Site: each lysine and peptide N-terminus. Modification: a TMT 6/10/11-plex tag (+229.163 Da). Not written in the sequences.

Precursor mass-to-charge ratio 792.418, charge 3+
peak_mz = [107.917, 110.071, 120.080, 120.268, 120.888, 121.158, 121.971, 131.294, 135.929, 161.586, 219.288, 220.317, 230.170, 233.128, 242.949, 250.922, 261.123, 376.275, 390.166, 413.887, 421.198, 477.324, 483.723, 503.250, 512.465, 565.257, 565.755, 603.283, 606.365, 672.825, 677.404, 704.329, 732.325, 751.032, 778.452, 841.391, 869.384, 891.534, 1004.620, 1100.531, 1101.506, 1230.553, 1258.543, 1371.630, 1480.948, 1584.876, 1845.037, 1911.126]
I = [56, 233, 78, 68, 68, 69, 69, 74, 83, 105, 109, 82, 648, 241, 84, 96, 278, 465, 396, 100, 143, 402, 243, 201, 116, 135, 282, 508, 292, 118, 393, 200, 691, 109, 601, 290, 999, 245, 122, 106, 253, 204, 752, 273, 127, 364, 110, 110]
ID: EEDEHPYELLLTAETK [0.99]
Mods: only the fixed ones | Chemical formula: C100[13C]8H169N21[15N]2O36 | Share of listed intensity explained: 75% | Backbone bonds with an ion: 13 of 15 | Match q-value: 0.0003 | Measured neutral mass: 2374.232 Da | Order not fixed by the main ion series: E1-D3
Fragment ions: 376.275 y1 +K; 477.324 y2 +T; 606.365 y3 +E; 677.404 y4 +A; 778.452 y5 +T; 891.534 y6 +L; 1004.620 y7 +L; 603.283 b3 +EED; 732.325 b4 +E; 869.384 b5 +H; 483.723 b6^2+ +P; 565.257 b7^2+ +Y; 1258.543 b8 +E; 1371.630 b9 +L; 704.329 a4; 841.391 a5; 1230.553 a8; 233.128 int. PY-CO; 261.123 int. PY; 390.166 int. PYE; 503.250 int. PYEL; 110.071 Imm-H; 230.170 cleaved tag

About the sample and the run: Species sampled: Canis lupus familiaris. Conditions of this sample: strain: MDCK-II. The digesting enzyme was trypsin. What were the spectra measured on? Orbitrap Fusion Lumos.